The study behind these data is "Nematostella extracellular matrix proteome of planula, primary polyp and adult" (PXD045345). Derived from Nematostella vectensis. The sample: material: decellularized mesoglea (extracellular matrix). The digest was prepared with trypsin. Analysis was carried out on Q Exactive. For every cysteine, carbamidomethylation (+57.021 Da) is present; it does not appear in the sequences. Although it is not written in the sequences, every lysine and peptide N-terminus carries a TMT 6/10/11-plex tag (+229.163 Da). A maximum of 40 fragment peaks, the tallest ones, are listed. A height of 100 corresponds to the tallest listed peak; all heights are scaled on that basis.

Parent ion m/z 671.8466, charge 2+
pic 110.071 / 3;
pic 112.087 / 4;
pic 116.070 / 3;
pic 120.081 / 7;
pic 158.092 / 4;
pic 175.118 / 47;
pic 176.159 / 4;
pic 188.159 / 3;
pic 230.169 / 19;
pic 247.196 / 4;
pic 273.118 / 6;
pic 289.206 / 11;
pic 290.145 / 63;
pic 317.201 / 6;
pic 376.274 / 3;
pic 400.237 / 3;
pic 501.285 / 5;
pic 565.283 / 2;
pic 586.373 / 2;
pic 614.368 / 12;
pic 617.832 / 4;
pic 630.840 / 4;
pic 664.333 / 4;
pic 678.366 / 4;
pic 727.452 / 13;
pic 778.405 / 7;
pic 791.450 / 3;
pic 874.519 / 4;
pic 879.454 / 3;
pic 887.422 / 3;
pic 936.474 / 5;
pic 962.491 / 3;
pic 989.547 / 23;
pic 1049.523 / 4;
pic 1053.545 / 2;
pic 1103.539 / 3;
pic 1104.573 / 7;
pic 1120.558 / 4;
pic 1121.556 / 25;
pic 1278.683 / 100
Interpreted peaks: 290.145 = y2 | 175.118 = y1 | 989.547 = b7-CH4SO | 230.169 = tag ion | 727.452 = b5-CH4SO | 614.368 = b4-CH4SO | 289.206 = a1 | 778.405 = y6 | 1104.573 = b8-CH4SO | 120.081 = immonium F | 317.201 = b1 | 273.118 = y2-NH3 | 501.285 = b3-CH4SO | 158.092 = y1-NH3 | 678.366 = b4 | 874.519 = b6-CH4SO | 112.087 = immonium R-NH3 | 791.450 = b5 | 962.491 = y8-CH4SO | 879.454 = y7 | 400.237 = b2-CH4SO | 1053.545 = b7 | 565.283 = b3
Peptide call: SM[Oxidation]TLLFDDR
Confidence: 99%
Runners-up: nothing close
Mods: oxidation on M2 | Molecular formula: C55[13C]4H96N13[15N]O19S | Theoretical neutral mass: 1341.6801 Da | Precursor mass error: -1.1 ppm | Share of listed intensity explained: 60% | Backbone bonds with an ion: 7 of 8 | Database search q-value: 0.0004 | Protein match: VWFA domain-containing protein (NEMVEDRAFT_v1g242423, A7S2L7) | Species: Nematostella vectensis | Precursor neutral mass: 1341.679 Da